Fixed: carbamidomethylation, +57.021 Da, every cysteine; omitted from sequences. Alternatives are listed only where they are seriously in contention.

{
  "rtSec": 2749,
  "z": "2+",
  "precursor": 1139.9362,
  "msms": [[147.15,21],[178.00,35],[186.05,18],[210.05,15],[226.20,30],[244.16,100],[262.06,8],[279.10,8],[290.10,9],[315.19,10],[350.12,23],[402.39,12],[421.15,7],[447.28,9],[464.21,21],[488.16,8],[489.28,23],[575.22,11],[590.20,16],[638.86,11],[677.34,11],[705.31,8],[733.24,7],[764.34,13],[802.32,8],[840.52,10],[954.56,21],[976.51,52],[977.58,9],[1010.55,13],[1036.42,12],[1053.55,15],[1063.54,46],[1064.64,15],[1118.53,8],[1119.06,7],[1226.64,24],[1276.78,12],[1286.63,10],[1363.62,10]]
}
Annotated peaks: 147.15: y1 | 244.16: y2 | 315.19: y3 | 402.39: y4 | 489.28: y5 | 764.34: y7 | 976.51: y9 | 1063.54: y10 | 1226.64: y11 | 1363.62: y12 | 186.05: b2 | 464.21: b4 | 1053.55: b8 | 226.20: y2-H2O | 977.58: y9 iso1 | 1064.64: y10 iso1
Suggested sequence: [Carbamyl]-AAYDYCEHYSPDCDSSAPK [0.80]; alternatively something else [0.20]
Neutral mass: 2277.858 Da

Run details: The peptides result from digestion with trypsin. Fragmentation was done with HCD. Expect fragment mass errors of up to 0.5 m/z.